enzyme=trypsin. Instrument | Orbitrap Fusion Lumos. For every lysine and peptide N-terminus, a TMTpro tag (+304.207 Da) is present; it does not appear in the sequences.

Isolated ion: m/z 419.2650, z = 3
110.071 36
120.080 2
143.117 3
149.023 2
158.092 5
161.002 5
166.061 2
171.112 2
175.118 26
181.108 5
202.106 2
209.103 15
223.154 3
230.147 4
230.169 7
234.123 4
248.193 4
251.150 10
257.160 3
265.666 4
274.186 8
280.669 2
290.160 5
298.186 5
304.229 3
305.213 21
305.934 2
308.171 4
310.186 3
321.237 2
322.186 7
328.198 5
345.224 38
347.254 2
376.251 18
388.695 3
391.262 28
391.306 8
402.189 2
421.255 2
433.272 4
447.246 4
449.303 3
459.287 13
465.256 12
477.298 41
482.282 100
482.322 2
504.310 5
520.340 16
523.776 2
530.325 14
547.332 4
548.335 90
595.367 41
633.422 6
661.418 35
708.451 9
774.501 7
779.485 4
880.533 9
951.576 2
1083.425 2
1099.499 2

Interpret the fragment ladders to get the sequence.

Neutral precursor mass: 1254.773 Da, from m/z 419.2650 at charge 3+.

The y series is read from the C-terminus and starts from water plus a proton (19.018):
y1 175.118: +156.100 = R
y2 274.186: +99.068 = V
y3 345.224: +71.038 = A
y4 482.282: +137.058 = H
y5 595.367: +113.085 = L/I
y6 708.451: +113.084 = L/I
y7 779.485: +71.034 = A
y8 880.533: +101.048 = T
From the last y ion to the intact peptide (MH+): 375.25 = A with the terminal +304.21

From a start of one proton (1.007), the b ions read from the N-terminal end:
b1 376.251: +375.244 = A with the terminal +304.21
b2 477.298: +101.047 = T
b3 548.335: +71.037 = A
b4 661.418: +113.083 = L/I
b5 774.501: +113.083 = L/I

The peptide comes out as ATAILHAVR, calculated mass 1254.773 Da. The mass differences alone cannot distinguish L from I.

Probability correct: 99%
Fragment annotation: 110.071 [Imm-H], 143.117 [internal AV-CO], 158.092 [y1-NH3], 171.112 [internal AV], 175.118 [y1], 181.108 [internal HA-CO], 209.103 [internal HA], 223.154 [internal LH-CO], 251.150 [internal LH], 257.160 [y2-NH3], 274.186 [y2], 298.186 [y5^2], 305.213 [whole tag], 308.171 [internal HAV], 322.186 [internal LHA], 328.198 [y3-NH3], 345.224 [y3], 376.251 [b1], 421.255 [internal LHAV], 449.303 [a2], 459.287 [b2-H2O], 465.256 [y4-NH3], 477.298 [b2], 482.282 [y4], 520.340 [a3], 530.325 [b3-H2O], 548.335 [b3], 595.367 [y5], 633.422 [a4], 661.418 [b4], 708.451 [y6], 774.501 [b5], 779.485 [y7], 880.533 [y8]